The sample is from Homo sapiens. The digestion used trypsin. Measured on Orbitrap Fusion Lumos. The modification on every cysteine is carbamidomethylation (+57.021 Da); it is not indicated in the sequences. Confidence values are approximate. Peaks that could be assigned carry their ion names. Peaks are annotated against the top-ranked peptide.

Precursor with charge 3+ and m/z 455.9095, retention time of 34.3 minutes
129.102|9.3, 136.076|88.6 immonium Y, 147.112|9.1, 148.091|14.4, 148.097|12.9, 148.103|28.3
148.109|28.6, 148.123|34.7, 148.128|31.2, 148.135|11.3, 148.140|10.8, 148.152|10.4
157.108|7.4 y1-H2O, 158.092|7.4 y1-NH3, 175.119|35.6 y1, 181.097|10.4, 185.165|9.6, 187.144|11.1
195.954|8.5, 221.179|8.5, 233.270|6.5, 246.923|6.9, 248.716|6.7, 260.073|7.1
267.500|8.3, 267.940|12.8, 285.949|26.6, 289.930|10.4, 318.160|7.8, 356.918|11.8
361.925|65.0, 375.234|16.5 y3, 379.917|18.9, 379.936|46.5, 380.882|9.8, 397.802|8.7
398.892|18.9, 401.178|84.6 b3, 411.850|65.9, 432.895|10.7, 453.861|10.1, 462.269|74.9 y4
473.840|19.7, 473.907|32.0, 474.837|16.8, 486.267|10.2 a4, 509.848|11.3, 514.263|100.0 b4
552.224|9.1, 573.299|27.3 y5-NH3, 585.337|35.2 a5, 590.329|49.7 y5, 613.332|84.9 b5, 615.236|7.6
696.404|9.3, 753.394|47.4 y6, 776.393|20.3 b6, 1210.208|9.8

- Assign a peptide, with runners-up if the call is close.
  REDLVYQSTVR
P(correct): 0.99

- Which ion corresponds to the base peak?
  The ion observed at m/z 514.263 is b4. It represents the first 4 residues (REDL), charge 1+.

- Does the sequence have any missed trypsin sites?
  Cleavage did not occur after R1; the total is 1.

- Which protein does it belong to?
  Immunoglobulin superfamily member 21 (IGSF21, Q96ID5), residues 92 to 102.